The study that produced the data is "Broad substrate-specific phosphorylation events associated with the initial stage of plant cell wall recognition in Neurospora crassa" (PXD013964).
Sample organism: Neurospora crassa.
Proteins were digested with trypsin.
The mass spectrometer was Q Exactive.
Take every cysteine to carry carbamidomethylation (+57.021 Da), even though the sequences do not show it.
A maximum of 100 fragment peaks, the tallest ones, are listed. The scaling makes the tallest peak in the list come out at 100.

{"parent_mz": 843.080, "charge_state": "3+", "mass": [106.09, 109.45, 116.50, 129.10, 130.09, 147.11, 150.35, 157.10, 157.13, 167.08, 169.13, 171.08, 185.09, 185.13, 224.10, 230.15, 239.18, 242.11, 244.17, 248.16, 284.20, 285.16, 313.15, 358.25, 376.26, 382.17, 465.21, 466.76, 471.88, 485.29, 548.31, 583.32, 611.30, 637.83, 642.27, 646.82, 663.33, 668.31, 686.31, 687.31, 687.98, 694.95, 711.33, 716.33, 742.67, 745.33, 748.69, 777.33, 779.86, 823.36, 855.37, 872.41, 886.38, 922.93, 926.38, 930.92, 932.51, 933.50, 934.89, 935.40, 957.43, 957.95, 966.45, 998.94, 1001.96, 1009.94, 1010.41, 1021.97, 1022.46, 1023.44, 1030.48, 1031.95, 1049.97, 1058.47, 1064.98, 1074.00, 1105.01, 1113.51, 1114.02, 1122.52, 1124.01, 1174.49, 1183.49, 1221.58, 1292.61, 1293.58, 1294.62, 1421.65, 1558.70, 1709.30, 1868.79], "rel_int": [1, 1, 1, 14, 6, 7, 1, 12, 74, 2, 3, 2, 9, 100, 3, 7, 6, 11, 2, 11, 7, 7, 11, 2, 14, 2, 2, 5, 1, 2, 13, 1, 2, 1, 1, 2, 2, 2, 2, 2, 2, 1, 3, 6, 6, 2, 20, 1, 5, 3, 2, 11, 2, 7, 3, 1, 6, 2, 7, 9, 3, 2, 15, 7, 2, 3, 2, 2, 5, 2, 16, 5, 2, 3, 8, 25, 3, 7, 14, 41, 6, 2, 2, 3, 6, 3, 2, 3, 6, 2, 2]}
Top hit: AIVPSGASTGQHEACELRDGDKTK, almost certain
Molecular formula: C103H171N33O39S
Calculated mass: 2526.2133 Da
Matched intensity: 78%
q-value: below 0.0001
Source protein: Enolase (emp-7, Q7RV85)
Neutral mass: 2526.218 Da
Order taken from the database: A1-I2, G10-Q11, C15-E16, L17-R18, G20-D21
Peak labels:
129.10 y1-H2O
130.09 y1-NH3
147.11 y1
157.10 internal PS-CO
157.13 a2
167.08 internal PS-H2O
185.09 internal PS
185.13 b2
224.10 internal PSG-H2O
230.15 y2-H2O
242.11 internal PSG
248.16 y2
284.20 b3
313.15 internal PSGA
358.25 y3-H2O
376.26 y3
466.76 y8++
548.31 y5
611.30 y10++
646.82 y11++
663.33 y6
711.33 y12++
748.69 y21+++
779.86 y13++
872.41 y15++
922.93 y16++
932.51 y8
957.43 y17-H2O++
957.95 y17-NH3++
966.45 y17++
1001.96 y18++
1021.97 y19-NH3++
1030.48 y19++
1064.98 y20-H2O++
1074.00 y20++
1113.51 y21-H2O++
1114.02 y21-NH3++
1122.52 y21++
1221.58 y10
1292.61 y11
1421.65 y12
1558.70 y13